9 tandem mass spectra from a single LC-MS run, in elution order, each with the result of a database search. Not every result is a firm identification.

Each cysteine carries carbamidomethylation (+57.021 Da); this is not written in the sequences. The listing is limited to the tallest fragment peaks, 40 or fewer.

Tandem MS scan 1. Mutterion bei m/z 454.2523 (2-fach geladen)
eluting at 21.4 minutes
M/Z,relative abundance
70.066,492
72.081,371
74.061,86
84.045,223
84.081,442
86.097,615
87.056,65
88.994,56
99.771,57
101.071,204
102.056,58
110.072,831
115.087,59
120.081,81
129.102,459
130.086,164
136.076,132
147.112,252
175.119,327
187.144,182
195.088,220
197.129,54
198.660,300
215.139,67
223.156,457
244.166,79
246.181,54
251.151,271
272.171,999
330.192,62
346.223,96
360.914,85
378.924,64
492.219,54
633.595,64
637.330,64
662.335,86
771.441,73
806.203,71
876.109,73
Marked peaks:
y1	147.112
y2	246.181
b2	195.088
b5	492.219
b7	662.335
y1-H2O	129.102
y1-NH3	130.086
immonium P	70.066
immonium V	72.081
immonium E-H2O	84.045
immonium K-NH3	84.081
immonium L/I	86.097
immonium E	102.056
immonium H	110.072
Top hit: HGPAEIGVK
How sure: possible, 60%
Observed mass: 906.490 Da

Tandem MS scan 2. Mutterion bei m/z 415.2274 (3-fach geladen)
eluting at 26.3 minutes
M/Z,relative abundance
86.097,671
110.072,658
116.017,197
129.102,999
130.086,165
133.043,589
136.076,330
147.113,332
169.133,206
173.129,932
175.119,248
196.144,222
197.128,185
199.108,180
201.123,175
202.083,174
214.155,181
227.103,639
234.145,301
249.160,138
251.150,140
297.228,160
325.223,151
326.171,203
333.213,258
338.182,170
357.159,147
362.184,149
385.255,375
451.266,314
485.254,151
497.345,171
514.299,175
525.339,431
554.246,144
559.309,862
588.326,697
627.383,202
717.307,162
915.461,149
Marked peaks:
y1	175.119
b5	559.309
b2-NH3	199.108
immonium L/I	86.097
Top hit: SKETIPGENLR
How sure: unlikely, 35%
Other candidates: VPESEIDPTKK picked at isotope +1 (unlikely, 5%)
The evidence is split between these peptides.
Observed mass: 1242.660 Da

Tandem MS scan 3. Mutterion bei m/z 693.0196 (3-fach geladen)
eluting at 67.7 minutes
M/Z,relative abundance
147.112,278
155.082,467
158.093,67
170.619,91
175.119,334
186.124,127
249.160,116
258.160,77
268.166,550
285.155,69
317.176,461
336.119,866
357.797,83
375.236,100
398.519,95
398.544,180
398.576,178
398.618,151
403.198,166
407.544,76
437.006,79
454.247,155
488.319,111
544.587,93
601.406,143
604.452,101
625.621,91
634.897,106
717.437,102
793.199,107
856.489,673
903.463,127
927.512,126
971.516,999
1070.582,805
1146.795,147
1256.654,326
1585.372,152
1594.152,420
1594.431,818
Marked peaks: nothing assigned
Top hit: no peptide assigned
Observed mass: 2076.037 Da

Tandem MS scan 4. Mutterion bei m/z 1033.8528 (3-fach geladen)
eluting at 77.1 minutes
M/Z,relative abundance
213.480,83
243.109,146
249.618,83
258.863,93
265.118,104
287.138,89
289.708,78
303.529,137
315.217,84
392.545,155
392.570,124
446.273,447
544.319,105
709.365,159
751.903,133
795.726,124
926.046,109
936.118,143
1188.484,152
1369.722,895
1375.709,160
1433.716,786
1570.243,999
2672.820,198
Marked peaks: nothing assigned
Top hit: no peptide assigned
Observed mass: 3098.537 Da

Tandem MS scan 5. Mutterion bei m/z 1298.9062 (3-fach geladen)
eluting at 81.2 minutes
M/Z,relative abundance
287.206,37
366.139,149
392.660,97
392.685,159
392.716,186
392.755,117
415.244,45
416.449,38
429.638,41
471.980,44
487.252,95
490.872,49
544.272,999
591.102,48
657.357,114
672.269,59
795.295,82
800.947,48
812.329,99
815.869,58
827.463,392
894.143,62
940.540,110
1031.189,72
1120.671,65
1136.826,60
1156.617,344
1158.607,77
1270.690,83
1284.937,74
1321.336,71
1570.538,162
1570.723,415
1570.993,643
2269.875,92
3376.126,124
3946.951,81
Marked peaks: nothing assigned
Top hit: unassigned
Observed mass: 3893.697 Da

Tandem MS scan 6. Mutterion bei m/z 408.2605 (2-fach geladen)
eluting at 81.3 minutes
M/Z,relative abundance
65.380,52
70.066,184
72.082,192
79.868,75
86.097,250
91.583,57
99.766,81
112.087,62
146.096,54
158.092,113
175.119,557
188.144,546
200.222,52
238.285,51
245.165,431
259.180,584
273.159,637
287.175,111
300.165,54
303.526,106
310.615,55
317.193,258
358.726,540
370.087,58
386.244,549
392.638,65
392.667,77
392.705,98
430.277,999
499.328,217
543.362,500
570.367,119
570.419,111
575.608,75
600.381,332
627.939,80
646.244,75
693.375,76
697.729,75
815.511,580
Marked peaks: nothing assigned
Top hit: unknown
Observed mass: 814.506 Da

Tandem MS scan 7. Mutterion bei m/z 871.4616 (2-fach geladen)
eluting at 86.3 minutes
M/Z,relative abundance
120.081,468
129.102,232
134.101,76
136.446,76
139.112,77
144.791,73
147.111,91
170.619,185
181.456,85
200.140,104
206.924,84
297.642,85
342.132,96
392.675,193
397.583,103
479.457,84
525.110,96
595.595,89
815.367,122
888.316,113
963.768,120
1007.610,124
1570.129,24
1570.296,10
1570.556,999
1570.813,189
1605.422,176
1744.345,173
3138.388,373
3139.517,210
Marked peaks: nothing assigned
Top hit: no peptide assigned
Observed mass: 1740.909 Da

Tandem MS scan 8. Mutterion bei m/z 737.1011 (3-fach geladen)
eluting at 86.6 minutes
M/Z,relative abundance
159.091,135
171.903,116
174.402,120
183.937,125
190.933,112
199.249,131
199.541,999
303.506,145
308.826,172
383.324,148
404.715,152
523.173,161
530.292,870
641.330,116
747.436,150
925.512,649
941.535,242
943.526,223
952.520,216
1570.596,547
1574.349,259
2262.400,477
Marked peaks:
y5	530.292
y9	941.535
b10	943.526
y6-NH3	641.330
b10-H2O	925.512
Top hit: NGAGKTTLLSILVGILQPTQGK
How sure: possible, 60%
Observed mass: 2208.281 Da

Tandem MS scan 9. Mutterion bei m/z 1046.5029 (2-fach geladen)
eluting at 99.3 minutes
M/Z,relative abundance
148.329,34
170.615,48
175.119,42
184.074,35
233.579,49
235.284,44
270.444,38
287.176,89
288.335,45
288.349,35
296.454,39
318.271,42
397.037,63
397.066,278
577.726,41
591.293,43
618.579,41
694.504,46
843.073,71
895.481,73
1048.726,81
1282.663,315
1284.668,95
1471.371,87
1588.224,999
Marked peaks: nothing assigned
Top hit: not identified
Observed mass: 2090.991 Da

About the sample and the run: Taxon: Schistosoma mansoni. Experimental condition: material: esophageal fragment; time: adult, 45 days after mouse infection. The sample was digested using trypsin.